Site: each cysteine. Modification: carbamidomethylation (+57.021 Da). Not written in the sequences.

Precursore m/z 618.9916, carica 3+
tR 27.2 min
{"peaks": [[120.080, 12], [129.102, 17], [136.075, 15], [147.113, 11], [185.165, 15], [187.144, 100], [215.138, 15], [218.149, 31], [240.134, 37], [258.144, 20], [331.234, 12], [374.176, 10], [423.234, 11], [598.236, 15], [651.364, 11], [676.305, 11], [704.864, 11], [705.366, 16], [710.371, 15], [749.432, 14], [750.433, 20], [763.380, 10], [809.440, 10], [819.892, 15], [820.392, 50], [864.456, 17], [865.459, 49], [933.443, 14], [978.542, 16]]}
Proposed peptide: RFEADGVSAIVYTDIAK (prob. 99%)
Calculated monoisotopic mass: 1853.9523 Da
Share of listed intensity explained: 25%
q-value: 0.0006
Precursor neutral mass: 1853.953 Da
Order not fixed by the main ion series: R1-G6, V7-A9, Y12-D14
Peak labels:
218.149 y2+
129.102 y1-H2O+
710.371 y6+
136.075 Y immonium
933.443 b9+
331.234 y3+
120.080 F immonium
147.113 y1+
676.305 b6+
809.440 y7+
Likely co-fragmented peptide: GTVIDVQVFTR, charge 2, m/z 617.84; its peaks: b3+ 258.144, y3+ 423.234, y6+ 749.432, y7+ 864.456

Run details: The sample: material: biological traces on historical clothing; extract: SDS-PAGE single band, trypsin digest. Proteins were subjected to digestion with trypsin. Note that the instrument was Orbitrap Astral.